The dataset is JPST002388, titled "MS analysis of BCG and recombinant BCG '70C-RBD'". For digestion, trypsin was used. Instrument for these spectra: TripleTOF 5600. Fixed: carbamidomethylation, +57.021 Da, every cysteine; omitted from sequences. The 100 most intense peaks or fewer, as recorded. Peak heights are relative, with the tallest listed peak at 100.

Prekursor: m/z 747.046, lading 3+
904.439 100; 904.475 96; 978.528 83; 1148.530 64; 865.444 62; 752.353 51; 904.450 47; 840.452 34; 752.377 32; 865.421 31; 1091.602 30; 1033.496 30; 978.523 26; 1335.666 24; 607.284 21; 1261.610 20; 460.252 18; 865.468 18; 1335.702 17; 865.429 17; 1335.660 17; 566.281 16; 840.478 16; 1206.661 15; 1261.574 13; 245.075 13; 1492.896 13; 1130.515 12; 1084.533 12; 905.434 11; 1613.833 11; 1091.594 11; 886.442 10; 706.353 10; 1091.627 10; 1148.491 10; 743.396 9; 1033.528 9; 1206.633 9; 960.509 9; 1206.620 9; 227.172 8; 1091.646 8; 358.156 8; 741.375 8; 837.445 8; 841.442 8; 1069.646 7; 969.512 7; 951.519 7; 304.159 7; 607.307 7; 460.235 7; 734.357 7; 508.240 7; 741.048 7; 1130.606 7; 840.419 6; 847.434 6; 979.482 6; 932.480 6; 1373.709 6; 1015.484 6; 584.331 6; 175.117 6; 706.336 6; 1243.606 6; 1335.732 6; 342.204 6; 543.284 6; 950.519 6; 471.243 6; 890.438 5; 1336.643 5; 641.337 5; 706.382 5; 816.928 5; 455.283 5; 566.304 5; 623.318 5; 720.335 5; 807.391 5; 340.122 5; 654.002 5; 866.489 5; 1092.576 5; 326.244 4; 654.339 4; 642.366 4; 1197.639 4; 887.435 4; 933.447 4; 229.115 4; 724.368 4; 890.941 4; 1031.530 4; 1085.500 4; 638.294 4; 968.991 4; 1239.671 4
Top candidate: HDSLLGELLLDEPTVM[Oxidation]GVER 0.99
Calculated monoisotopic mass: 2238.1202 Da
Bonds covered: 15 of 19
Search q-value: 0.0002
Measured neutral mass: 2238.116 Da
Order not shown by the fragments: H1-S3, G17-V18
Assigned peaks: 175.117 y1, 304.159 y2, 460.252 y4, 607.284 y5, 706.353 y6, 807.391 y7, 904.450 y8, 1033.496 y9, 1148.530 y10, 1261.610 y11, 837.445 y15²⁺, 950.519 y17²⁺, 340.122 b3, 566.304 b5, 623.318 b6, 752.353 b7, 865.444 b8, 978.523 b9, 1091.602 b10, 1206.633 b11, 1335.666 b12, 816.928 b15²⁺, 890.438 b16²⁺, 543.284 y5-CH4SO, 743.396 y7-CH4SO, 840.452 y8-CH4SO, 886.442 y8-H2O, 1015.484 y9-H2O, 508.240 y9-H2O²⁺, 1084.533 y10-CH4SO, 1130.515 y10-H2O, 1243.606 y11-H2O, 734.357 b7-H2O, 847.434 b8-H2O, 960.509 b9-H2O, 724.368 a7, 741.048 precursor-H2O³⁺, 342.204 int(LLD), 358.156 int(LDE), 455.283 int(LLLD), 471.243 int(LLDE), 741.375 precursor-H2O³⁺+i, 841.442 y8-CH4SO+i, 887.435 y8-H2O+i, 890.941 b16²⁺+i